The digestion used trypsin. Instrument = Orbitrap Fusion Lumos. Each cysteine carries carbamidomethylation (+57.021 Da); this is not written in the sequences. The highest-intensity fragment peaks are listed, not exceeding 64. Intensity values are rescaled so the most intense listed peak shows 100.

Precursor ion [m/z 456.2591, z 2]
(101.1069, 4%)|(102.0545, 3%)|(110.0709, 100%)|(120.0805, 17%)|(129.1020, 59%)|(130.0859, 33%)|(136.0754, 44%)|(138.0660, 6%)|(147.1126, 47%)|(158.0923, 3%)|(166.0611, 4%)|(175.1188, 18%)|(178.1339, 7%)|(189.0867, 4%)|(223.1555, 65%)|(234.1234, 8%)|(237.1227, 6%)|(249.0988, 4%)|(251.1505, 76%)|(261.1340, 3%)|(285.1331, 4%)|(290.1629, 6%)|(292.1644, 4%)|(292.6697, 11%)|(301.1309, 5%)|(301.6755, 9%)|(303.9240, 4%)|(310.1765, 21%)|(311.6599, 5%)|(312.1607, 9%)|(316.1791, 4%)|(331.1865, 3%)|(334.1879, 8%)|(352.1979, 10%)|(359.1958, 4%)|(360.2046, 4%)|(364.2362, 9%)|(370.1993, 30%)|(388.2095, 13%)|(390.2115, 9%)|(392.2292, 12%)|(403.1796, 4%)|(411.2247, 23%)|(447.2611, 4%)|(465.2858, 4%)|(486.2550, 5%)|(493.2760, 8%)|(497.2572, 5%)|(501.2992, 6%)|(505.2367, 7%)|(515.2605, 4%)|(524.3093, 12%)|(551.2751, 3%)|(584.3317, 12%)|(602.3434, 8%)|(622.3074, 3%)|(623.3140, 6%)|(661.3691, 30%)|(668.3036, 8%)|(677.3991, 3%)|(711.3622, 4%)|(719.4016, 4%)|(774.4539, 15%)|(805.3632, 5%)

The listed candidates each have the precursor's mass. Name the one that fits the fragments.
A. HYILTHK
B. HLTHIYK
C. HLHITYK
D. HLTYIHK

HLHITYK, listed as C.

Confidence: high
What each peak is:
y_1	147.11
y_2	310.18
y_3	411.22
y_4	524.31
y_5	661.37
y_5^2	331.19
y_6	774.45
b_2	251.15
b_3	388.21
b_4	501.30
b_5	602.34
b_5^2	301.68
y_1-H2O	129.10
y_1-NH3	130.09
y_2-H2O	292.16
b_3-H2O	370.20
b_5-H2O	584.33
b_5-H2O^2	292.67
a_2	223.16
HIT-H2O internal	334.19
HIT internal	352.20
LHI internal	364.24
LHIT internal	465.29
HITY internal	515.26
imm(K)	101.11
imm(H)	110.07
imm(Y)	136.08